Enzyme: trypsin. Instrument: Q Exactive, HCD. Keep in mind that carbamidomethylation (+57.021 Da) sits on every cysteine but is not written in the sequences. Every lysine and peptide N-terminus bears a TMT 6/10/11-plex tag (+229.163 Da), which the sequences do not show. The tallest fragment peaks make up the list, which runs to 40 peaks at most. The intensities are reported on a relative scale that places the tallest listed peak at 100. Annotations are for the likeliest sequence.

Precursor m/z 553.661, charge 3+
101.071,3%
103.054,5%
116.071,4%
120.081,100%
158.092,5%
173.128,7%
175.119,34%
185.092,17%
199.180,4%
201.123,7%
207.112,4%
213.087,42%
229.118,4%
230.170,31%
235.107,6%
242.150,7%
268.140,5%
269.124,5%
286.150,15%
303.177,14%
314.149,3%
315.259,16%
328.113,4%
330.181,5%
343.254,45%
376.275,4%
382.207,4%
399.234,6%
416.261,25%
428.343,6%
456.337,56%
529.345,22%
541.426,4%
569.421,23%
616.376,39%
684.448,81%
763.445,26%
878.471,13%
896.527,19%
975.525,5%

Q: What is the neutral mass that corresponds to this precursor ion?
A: Computed: 1657.961 Da. Method: (m/z − 1.00728) × 3.

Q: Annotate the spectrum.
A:
mz,ion
175.119,y1
303.177,y2
416.261,y3
529.345,y4
616.376,y5
763.445,y6
878.471,y7
975.525,y8
343.254,b1
456.337,b2
569.421,b3
684.448,b4
896.527,b6
158.092,y1-NH3
286.150,y2-NH3
399.234,y3-NH3
315.259,a1
428.343,a2
541.426,a3
173.128,int. SL-CO
185.092,int. DP-CO
201.123,int. SL
207.112,int. FS-CO
213.087,int. DP
229.118,int. LD
235.107,int. FS
242.150,int. LQ
328.113,int. DPD
101.071,immonium Q
120.081,immonium F
230.170,whole tag

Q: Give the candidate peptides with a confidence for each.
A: LLLDPDFSLLQR 99%

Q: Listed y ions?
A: y1, y2, y3, y4, y5, y6, y7 and y8.